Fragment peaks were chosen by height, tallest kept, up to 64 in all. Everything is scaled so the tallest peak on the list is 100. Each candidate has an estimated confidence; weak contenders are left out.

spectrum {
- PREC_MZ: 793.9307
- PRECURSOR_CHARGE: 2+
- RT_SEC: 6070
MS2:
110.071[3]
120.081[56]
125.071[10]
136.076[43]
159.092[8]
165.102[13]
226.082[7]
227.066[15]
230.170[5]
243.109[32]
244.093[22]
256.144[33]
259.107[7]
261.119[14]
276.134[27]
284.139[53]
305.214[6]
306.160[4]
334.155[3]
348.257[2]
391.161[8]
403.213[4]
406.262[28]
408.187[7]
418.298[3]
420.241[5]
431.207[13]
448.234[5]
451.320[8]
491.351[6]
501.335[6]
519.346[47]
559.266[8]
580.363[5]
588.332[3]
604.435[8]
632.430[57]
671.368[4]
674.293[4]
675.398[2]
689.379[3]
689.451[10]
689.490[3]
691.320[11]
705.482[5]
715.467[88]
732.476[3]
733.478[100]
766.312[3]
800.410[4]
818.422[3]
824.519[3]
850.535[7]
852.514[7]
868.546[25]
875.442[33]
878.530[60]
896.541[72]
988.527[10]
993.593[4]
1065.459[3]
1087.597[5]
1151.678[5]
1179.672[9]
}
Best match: [TMTpro]-TIITYPWFQN (prob. 99%)
Modifications: a TMTpro tag on the N-terminus
Theoretical neutral mass: 1585.8465 Da
Bond coverage: 8 of 9
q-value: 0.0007
Neutral mass: 1585.847 Da
Termini: one end was not made by the enzyme
Residues whose order the peaks leave open: Q9-N10
Annotated peaks:
| m/z | ion |
|---|---|
| 120.081 | Imm-F |
| 136.076 | Imm-Y |
| 159.092 | Imm-W |
| 243.109 | y2-H2O |
| 244.093 | y2-NH3 |
| 256.144 | PW-CO internal |
| 261.119 | y2 |
| 276.134 | FQ internal |
| 284.139 | PW internal |
| 305.214 | intact tag |
| 306.160 | WF-CO internal |
| 334.155 | WF internal |
| 391.161 | y3-NH3 |
| 406.262 | b1 |
| 408.187 | y3 |
| 431.207 | PWF internal |
| 491.351 | a2 |
| 501.335 | b2-H2O |
| 519.346 | b2 |
| 559.266 | PWFQ internal |
| 604.435 | a3 |
| 632.430 | b3 |
| 674.293 | y5-NH3 |
| 691.320 | y5 |
| 705.482 | a4 |
| 715.467 | b4-H2O |
| 733.478 | b4 |
| 868.546 | a5 |
| 878.530 | b5-H2O |
| 896.541 | b5 |
| 993.593 | b6 |
| 1151.678 | a7 |
| 1179.672 | b7 |

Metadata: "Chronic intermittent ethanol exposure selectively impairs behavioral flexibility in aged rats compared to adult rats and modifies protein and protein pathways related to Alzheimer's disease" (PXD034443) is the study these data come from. This one is from Rattus norvegicus. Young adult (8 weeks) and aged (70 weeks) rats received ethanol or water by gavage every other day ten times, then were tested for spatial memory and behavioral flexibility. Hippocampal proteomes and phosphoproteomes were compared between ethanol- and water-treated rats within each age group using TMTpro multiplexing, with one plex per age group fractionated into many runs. The sample: material: hippocampus; time: young adult (8 weeks old at start); tmt mix: ethanol gavage and water gavage rats; fraction: 18. Enzymatic digestion was performed using trypsin. Instrument: Q Exactive HF.